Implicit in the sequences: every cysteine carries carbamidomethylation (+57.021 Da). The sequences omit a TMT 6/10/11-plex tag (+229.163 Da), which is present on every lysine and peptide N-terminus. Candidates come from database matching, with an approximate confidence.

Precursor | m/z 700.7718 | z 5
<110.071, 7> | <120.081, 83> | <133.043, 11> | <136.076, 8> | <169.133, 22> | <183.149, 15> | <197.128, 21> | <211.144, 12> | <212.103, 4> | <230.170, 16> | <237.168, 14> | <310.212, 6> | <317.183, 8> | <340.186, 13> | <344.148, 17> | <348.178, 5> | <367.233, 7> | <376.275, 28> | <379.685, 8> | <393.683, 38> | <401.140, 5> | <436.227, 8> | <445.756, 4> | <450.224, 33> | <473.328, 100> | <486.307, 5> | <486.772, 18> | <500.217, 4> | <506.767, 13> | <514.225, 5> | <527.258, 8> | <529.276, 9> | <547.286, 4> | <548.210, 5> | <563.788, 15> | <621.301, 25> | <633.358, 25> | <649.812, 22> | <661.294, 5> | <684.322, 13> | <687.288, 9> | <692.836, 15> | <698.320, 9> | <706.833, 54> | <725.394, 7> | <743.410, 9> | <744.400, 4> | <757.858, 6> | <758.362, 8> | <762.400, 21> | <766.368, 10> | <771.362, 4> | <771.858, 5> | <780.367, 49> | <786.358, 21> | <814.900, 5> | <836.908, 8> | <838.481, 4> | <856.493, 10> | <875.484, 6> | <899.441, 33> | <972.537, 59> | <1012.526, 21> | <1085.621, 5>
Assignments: 376.275 -> y(1) +K | 473.328 -> y(2) +P | 237.168 -> y(2)^2 | 633.358 -> y(3) +C | 317.183 -> y(3)^2 | 762.400 -> y(4) +E | 875.484 -> y(5) +L | 972.537 -> y(6) +P | 486.772 -> y(6)^2 | 1085.621 -> y(7) +L | 527.258 -> b(2) +CH | 687.288 -> b(3) +C | 344.148 -> b(3)^2 | 786.358 -> b(4) +V | 393.683 -> b(4)^2 | 899.441 -> b(5) +I | 450.224 -> b(5)^2 | 1012.526 -> b(6) +L | 506.767 -> b(6)^2 | 563.788 -> b(7)^2 +N | 621.301 -> b(8)^2 +D | 649.812 -> b(9)^2 +G | 706.833 -> b(10)^2 +N | 780.367 -> b(11)^2 +F | 836.908 -> b(12)^2 +I | 698.320 -> b(10)-NH3^2 | 771.362 -> b(11)-H2O^2 | 771.858 -> b(11)-NH3^2 | 758.362 -> a(4) | 169.133 -> int(PV-CO) | 183.149 -> int(IP-CO) | 197.128 -> int(PV) | 211.144 -> int(IP) | 310.212 -> int(IPV) | 340.186 -> int(PLE) | 367.233 -> int(PVLG) | 401.140 -> int(NDGN) | 500.217 -> int(PLEC) | 110.071 -> immonium H | 120.081 -> immonium F | 133.043 -> immonium C(cam) | 230.170 -> cleaved tag
Putative peptide: CHCVILNDGNFIPVLGFGTALPLECPK
How sure: 0.99
Next best: none in contention
Modified residues: only the fixed ones | Molecular formula: C152[13C]8H253N37[15N]2O42S3 | Bonds covered: 18 of 26 | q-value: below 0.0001 | From protein: Aldo-keto reductase family 1 member C21 (Akr1c21, Q91WR5) | Species: Mus musculus | Observed mass: 3498.823 Da | Residues whose order the peaks leave open: C1-H2, P13-A20

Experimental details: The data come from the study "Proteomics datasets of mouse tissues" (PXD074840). Species of origin: Mus musculus. Peptides were generated by digestion with trypsin. The measurements used Orbitrap Exploris 240 as the mass spectrometer and HCD for fragmentation.